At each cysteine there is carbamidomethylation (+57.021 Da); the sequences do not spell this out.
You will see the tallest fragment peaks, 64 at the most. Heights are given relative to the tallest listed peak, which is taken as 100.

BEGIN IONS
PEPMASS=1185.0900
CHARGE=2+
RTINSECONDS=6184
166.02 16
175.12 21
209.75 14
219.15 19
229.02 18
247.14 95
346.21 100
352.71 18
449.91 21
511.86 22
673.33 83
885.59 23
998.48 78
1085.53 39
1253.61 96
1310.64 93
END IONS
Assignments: 175.12 [y(1)+] | 219.15 [a(2)+] | 247.14 [b(2)+] | 346.21 [b(3)+] | 673.33 [y(5)+] | 998.48 [y(8)+] | 1085.53 [y(9)+] | 1253.61 [y(11)+] | 1310.64 [y(12)+]
Shortlist:
#1 FVVIQN[+0.9840]EDLGPASPLDSTFYR (45%)
#2 FVVIQ[+0.9840]NEDLGPASPLDSTFYR (30%)
#3 FVVIQNEDLGPASPLDSTFYR selected as M+1 (15%)
From protein: Receptor tyrosine-protein kinase erbB-2 (ERBB2, P04626)
Taxon: Homo sapiens

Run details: The material is from Homo sapiens. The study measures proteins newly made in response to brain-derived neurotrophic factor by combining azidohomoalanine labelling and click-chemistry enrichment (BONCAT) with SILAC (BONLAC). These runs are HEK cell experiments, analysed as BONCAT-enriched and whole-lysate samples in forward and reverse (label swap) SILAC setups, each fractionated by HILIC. Conditions of this sample: material: cultured cells; fraction: HILIC fraction 12. Proteins were digested with trypsin. Fragmentation mode: HCD.